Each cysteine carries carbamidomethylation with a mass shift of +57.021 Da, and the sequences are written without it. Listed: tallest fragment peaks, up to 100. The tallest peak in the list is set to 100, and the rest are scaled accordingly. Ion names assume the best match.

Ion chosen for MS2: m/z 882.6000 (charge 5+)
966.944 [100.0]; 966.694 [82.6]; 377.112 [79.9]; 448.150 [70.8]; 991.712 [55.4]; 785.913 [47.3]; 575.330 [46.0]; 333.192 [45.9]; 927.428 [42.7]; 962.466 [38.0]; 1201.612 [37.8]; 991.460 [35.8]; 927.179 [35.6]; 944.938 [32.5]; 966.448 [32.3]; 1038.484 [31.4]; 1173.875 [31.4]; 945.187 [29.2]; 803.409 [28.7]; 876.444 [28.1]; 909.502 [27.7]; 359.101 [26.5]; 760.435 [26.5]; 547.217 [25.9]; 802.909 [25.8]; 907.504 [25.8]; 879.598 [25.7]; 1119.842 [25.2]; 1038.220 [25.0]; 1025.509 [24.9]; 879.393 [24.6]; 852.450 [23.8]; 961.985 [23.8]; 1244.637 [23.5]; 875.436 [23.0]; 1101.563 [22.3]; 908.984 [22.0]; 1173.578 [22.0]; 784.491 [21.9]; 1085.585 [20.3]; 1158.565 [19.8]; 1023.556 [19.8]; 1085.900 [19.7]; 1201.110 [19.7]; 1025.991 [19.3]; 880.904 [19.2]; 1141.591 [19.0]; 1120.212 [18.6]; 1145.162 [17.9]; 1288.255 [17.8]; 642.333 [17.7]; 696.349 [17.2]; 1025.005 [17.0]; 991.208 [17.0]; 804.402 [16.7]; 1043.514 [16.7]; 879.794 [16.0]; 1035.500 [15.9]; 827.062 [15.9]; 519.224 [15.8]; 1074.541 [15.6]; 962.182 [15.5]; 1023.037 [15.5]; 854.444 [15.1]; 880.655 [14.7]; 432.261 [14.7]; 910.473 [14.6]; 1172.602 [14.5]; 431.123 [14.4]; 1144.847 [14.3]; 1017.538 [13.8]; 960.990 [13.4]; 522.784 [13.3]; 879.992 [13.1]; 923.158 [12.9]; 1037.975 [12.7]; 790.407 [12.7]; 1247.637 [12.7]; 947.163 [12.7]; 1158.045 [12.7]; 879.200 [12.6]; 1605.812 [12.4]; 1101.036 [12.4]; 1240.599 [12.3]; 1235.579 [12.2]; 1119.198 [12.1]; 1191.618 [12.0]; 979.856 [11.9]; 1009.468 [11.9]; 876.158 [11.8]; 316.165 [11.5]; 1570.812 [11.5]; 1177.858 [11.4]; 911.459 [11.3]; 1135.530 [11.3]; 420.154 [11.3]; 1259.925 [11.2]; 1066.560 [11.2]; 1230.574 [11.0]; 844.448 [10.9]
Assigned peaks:
333.192 → y2
432.261 → y3
760.435 → y6
907.504 → y7
522.784 → y8++
1570.812 → y14
785.913 → y14++
854.444 → y15++
911.459 → y16++
961.985 → y17++
1043.514 → y18++
1101.036 → y19++
1158.045 → y20++
1119.198 → y28+++
1235.579 → y30+++
1288.255 → y32+++
377.112 → b3
448.150 → b4
547.217 → b5
316.165 → y2-NH3
1230.574 → y21-H2O++
359.101 → b3-H2O
420.154 → a4
519.224 → a5
879.200 → precursor-NH3^5
879.393 → precursor-NH3^5 isotope
879.598 → precursor-NH3^5 2nd isotope
879.794 → precursor-NH3^5 3rd isotope
Candidates:
1. CTDAVSAWYNEIKDYDYNDYTNHPGAMIGHFTQVVWK (0.99)
PTMs: only the fixed ones; Molecular formula: C199H278N50O61S2; Mass error: +0.1 ppm; Explained intensity: 28%; Bonds covered: 17 of 36; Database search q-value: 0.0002; Protein match: ShKT domain-containing protein (NEMVEDRAFT_v1g240821, A7RUQ3); Residues: 158-194; Protein's organism: Nematostella vectensis

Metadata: The sample is from Nematostella vectensis. Enzymatic digestion was performed using trypsin. Spectra from Q Exactive, fragmentation method HCD.